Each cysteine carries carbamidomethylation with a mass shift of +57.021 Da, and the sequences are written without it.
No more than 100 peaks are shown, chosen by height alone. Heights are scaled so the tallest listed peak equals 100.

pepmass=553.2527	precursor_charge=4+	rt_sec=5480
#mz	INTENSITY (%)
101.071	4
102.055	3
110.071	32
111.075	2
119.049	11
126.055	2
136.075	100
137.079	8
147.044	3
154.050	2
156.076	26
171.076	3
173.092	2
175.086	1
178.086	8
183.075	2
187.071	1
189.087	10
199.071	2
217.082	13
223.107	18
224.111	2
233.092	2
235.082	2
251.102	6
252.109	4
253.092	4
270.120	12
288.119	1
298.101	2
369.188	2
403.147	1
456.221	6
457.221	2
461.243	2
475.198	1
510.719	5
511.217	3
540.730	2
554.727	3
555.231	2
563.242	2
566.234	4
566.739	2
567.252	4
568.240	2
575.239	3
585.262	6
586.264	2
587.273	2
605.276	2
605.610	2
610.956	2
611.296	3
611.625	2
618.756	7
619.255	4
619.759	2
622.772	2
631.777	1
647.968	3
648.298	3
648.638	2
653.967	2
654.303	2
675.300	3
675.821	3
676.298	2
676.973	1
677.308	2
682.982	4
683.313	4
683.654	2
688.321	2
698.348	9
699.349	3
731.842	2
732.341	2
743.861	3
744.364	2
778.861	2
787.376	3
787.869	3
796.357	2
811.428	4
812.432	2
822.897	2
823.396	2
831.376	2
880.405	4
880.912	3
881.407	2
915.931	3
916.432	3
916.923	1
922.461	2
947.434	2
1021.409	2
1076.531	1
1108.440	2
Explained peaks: y1 = 156.076; y2 = 270.120; y3 = 369.188; y4 = 456.221; y5 = 585.262; y6 = 698.348; y7 = 811.428; y9 = 1076.531; y12^2 = 743.861; y13^2 = 787.376; y14^2 = 822.897; y15^2 = 880.405; y15^3 = 587.273; y16^2 = 915.931; y16^3 = 610.956; y17^3 = 653.967; y18^3 = 682.982; b2 = 251.102; y2-H2O = 252.109; y2-NH3 = 253.092; y5-H2O = 567.252; y5-NH3 = 568.240; y8-NH3 = 922.461; y8-H2O^2 = 461.243; y13-NH3^2 = 778.861; b2-H2O = 233.092; a2 = 223.107; int. AD = 187.071; int. SE-CO = 189.087; int. SE-H2O = 199.071; int. SE = 217.082; int. SEA = 288.119; int. SEAD = 403.147; imm. Q = 101.071; imm. E = 102.055; imm. H = 110.071; imm. Y = 136.075; imm. H+i = 111.075; imm. Y+i = 137.079; a2+i = 224.111; y4+i = 457.221; y5+i = 586.264; y16^3+i = 611.296; y16^3+2i = 611.625; y17^3+i = 654.303; y18^3+i = 683.313; y6+i = 699.349; y12^2+i = 744.364; y7+i = 812.432; y14^2+i = 823.396; y15^2+i = 880.912; y15^2+2i = 881.407; y16^2+i = 916.432
Peptide call: YSEADASHCIHQILESVNH
Conf.: near certain, 99%
Modified residues: only the fixed ones | Formula: C93H140N28O33S | Monoisotopic mass: 2208.9858 Da | Error: -1.9 ppm | Intensity explained: 73% | Cleavages seen: 15 of 18 | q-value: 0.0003 | Protein: Calcium/calmodulin-dependent protein kinase type II subunit gamma (CAMK2G, Q13555) | Position in protein: 108-126 | Taxon: Homo sapiens | Precursor neutral mass: 2208.982 Da | Termini: one end was not made by the enzyme | Order not fixed by the main ion series: H8-I10, H11-Q12

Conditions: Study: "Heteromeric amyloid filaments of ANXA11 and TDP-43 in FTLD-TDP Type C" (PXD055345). Species sampled: Homo sapiens. Recorded for this sample: material: prefrontal cortex, sarkosyl-insoluble filament extract; clinical group: FTLD-TDP type C; extract: sarkosyl-insoluble, chymotrypsin digest; fraction: 1. Cleaved with chymotrypsin. Fragmentation by HCD; spectra measured on Q Exactive Plus.